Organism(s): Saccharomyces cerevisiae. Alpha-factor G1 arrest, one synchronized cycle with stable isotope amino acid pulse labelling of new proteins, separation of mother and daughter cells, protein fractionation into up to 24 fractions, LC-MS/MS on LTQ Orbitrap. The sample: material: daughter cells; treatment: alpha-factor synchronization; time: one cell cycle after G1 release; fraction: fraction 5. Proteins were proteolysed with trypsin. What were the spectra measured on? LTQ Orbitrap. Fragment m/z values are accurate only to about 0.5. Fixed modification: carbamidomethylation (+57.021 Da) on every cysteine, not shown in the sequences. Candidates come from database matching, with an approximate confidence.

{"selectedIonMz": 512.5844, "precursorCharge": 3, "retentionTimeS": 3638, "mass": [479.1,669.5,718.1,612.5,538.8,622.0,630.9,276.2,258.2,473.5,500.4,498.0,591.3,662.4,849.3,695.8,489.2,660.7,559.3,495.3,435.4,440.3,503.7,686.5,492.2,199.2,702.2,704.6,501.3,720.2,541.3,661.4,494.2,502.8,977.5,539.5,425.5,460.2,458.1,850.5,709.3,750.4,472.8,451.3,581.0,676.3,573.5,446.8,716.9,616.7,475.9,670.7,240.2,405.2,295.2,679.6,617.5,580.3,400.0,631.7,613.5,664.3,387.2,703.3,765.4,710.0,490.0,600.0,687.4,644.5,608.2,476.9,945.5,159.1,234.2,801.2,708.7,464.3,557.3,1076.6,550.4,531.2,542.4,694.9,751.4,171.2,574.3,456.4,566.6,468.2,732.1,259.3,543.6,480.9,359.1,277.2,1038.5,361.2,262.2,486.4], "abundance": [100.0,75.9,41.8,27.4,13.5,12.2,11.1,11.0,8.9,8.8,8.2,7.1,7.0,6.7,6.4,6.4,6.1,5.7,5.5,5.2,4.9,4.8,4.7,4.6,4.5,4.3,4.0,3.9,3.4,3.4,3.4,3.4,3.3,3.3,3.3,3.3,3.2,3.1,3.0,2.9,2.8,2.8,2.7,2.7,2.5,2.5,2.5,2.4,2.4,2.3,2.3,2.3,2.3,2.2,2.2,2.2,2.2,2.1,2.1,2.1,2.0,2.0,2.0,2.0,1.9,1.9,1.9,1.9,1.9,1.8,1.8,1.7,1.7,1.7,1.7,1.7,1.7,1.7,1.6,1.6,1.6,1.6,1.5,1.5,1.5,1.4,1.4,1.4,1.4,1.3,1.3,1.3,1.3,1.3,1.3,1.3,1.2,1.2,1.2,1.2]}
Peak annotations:
276.2,y2
405.2,y3
591.3,y4
720.2,y5
849.3,y6
977.5,y7
489.2,y7 2+
538.8,y8 2+
612.5,y9 2+
669.5,y10 2+
718.1,y11 2+
479.1,y11 3+
199.2,b2
460.2,b4
559.3,b5
473.5,b8 2+
630.9,b10 2+
258.2,y2-H2O
387.2,y3-H2O
295.2,b3-H2O
541.3,b5-H2O
622.0,b10-H2O 2+
542.4,b5-H2O isotope
850.5,y6 isotope
Likeliest peptide: TPNFVKEEWEEK (near certain)
Modified residues: none
Theoretical neutral mass: 1534.7304 Da
Protein's organism: Saccharomyces cerevisiae
Measured neutral mass: 1534.731 Da
Order taken from the database: E11-K12